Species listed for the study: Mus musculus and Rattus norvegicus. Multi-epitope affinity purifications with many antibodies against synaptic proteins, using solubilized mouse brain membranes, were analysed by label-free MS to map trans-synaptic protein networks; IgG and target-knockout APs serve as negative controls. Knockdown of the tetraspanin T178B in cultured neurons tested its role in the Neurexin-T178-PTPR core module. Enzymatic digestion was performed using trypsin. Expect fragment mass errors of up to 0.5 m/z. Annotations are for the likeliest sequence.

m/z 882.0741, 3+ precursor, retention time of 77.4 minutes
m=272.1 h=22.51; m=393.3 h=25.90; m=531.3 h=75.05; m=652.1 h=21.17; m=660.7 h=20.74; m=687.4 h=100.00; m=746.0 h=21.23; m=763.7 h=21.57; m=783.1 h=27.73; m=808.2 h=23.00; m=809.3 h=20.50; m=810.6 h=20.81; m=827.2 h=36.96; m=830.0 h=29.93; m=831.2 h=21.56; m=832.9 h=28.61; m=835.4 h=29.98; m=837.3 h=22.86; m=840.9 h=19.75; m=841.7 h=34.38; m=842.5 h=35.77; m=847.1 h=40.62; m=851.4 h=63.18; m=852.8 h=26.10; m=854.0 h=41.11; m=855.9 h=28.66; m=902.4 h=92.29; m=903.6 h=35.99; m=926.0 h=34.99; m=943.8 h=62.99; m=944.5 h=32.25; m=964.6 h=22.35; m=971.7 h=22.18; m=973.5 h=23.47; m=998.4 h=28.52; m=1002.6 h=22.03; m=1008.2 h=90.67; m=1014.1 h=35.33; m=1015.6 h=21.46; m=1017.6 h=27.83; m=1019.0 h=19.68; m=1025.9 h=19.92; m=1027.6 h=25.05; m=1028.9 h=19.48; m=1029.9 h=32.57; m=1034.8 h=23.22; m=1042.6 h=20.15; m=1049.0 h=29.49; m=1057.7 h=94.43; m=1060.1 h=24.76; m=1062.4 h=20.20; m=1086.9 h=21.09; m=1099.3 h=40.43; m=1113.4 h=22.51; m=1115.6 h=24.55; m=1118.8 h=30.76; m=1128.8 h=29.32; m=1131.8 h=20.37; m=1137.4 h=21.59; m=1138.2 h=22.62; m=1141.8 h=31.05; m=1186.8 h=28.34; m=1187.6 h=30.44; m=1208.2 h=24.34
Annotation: y6 687.4, b19^2 1057.7, y8 902.4, b18^2 1008.2, y4 531.3, y8 isotope 903.6, y14^2 830.0, y2 272.1, b20^2 1137.4
Proposed peptide: [Formyl]-VNSTPSGEWFTFDFVSQGVC[Carbamidomethyl]VPR - doubtful
Precursor neutral mass: 2643.200 Da